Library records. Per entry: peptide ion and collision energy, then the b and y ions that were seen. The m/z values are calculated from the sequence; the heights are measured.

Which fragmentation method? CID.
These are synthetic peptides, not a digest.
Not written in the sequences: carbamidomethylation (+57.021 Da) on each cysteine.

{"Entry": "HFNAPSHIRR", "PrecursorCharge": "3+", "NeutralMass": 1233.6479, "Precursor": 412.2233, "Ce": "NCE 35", "peaks": [[143.071, 1, "b2^2"], [166.114, 1, "y2^2"], [175.119, 6, "y1"], [200.092, 1, "b3^2"], [284.137, 1, "b5^2"], [285.135, 23, "b2"], [291.185, 2, "y4^2"], [327.653, 1, "b6^2"], [331.220, 2, "y2"], [334.701, 1, "y5^2"], [383.228, 6, "y6^2"], [396.183, 4, "b7^2"], [418.746, 4, "y7^2"], [444.304, 3, "y3"], [452.725, 1, "b8^2"], [470.215, 3, "b4"], [475.768, 51, "y8^2"], [530.775, 12, "b9^2"], [549.302, 100, "y9^2"], [567.267, 1, "b5"], [581.363, 1, "y4"], [654.299, 1, "b6"], [668.395, 1, "y5"], [765.448, 1, "y6"], [791.358, 1, "b7"], [836.485, 1, "y7"], [904.442, 1, "b8"]]}

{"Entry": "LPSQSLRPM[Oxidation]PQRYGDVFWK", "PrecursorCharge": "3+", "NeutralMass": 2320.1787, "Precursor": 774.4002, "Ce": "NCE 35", "peaks": [[290.168, 1, "y4^2"], [298.176, 2, "b3"], [333.192, 10, "y2"], [376.192, 1, "y6^2"], [426.235, 1, "b4"], [440.256, 1, "b8^2"], [457.724, 1, "y7^2"], [480.261, 4, "y3"], [513.774, 3, "b9^2"], [562.300, 1, "b10^2"], [579.329, 36, "y4"], [599.804, 1, "y9^2"], [626.329, 6, "b11^2"], [626.351, 6, "b6"], [694.356, 1, "y5"], [704.380, 15, "b12^2"], [721.848, 5, "y11^2"], [751.377, 5, "y6"], [770.374, 1, "y12^2"], [782.452, 4, "b7"], [814.422, 3, "b14^2"], [848.425, 4, "y13^2"], [871.936, 100, "b15^2"], [879.505, 3, "b8"], [914.441, 4, "y7"], [921.470, 18, "b16^2"], [995.004, 88, "b17^2"], [1012.512, 6, "y16^2"], [1026.540, 3, "b9"], [1070.542, 2, "y8"], [1088.044, 62, "b18^2"], [1104.555, 12, "y18^2"], [1123.593, 1, "b10"], [1198.600, 1, "y9"], [1295.653, 1, "y10"], [1407.753, 1, "b12"], [1539.741, 1, "y12"], [1627.837, 2, "b14"], [1695.842, 1, "y13"]]}

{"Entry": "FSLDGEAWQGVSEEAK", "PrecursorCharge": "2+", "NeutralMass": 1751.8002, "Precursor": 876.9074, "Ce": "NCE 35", "peaks": [[347.193, 6, "y3"], [348.192, 2, "b3"], [424.211, 1, "y8^2"], [463.219, 17, "b4"], [476.235, 11, "y4"], [517.251, 1, "y9^2"], [520.240, 4, "b5"], [552.770, 1, "y10^2"], [563.267, 96, "y5"], [617.291, 1, "y11^2"], [645.802, 2, "y12^2"], [649.283, 13, "b6"], [662.336, 11, "y6"], [703.315, 12, "y13^2"], [719.357, 100, "y7"], [720.320, 54, "b7"], [759.857, 38, "y14^2"], [803.373, 10, "y15^2"], [847.416, 65, "y8"], [906.399, 17, "b8"], [1033.495, 95, "y9"], [1034.458, 85, "b9"], [1091.479, 4, "b10"], [1104.532, 83, "y10"], [1190.548, 41, "b11"], [1233.575, 12, "y11"], [1277.580, 5, "b12"], [1290.596, 44, "y12"], [1405.623, 18, "y13"], [1406.622, 18, "b13"], [1518.707, 3, "y14"], [1535.665, 9, "b14"], [1606.702, 8, "b15"]]}

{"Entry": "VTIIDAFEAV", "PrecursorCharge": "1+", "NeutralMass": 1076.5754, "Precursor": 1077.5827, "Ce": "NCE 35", "peaks": [[427.292, 4, "b4"], [465.234, 1, "y4"], [542.318, 4, "b5"], [613.356, 8, "b6"], [651.298, 4, "y6"], [760.424, 25, "b7"], [764.383, 9, "y7"], [877.467, 6, "y8"], [889.467, 48, "b8"], [960.504, 100, "b9"], [978.514, 7, "y9"]]}

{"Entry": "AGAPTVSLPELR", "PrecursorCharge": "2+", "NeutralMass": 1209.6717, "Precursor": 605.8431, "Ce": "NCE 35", "peaks": [[175.119, 1, "y1"], [200.103, 1, "b3"], [288.203, 3, "y2"], [297.156, 1, "b4"], [398.203, 1, "b5"], [407.245, 1, "y7^2"], [417.246, 1, "y3"], [457.769, 1, "y8^2"], [497.272, 19, "b6"], [506.295, 100, "y9^2"], [514.298, 27, "y4"], [541.814, 11, "y10^2"], [570.325, 1, "y11^2"], [584.304, 5, "b7"], [627.382, 8, "y5"], [697.388, 11, "b8"], [714.414, 33, "y6"], [794.441, 1, "b9"], [813.483, 6, "y7"], [914.531, 3, "y8"], [923.483, 2, "b10"], [1011.583, 4, "y9"], [1036.567, 1, "b11"], [1082.620, 1, "y10"], [1139.642, 1, "y11"]]}

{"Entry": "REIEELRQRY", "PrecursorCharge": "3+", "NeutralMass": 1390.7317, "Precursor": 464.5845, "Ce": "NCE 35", "peaks": [[182.081, 4, "y1"], [200.121, 1, "b3^2"], [286.151, 2, "b2"], [311.675, 1, "y4^2"], [329.164, 1, "b5^2"], [338.182, 2, "y2"], [368.217, 100, "y5^2"], [399.235, 4, "b3"], [432.738, 15, "y6^2"], [466.241, 1, "y3"], [528.278, 11, "b4"], [553.801, 3, "y8^2"], [618.323, 4, "y9^2"], [622.342, 1, "y4"], [657.320, 34, "b5"], [735.426, 1, "y5"], [770.404, 1, "b6"], [864.469, 1, "y6"], [926.505, 1, "b7"]]}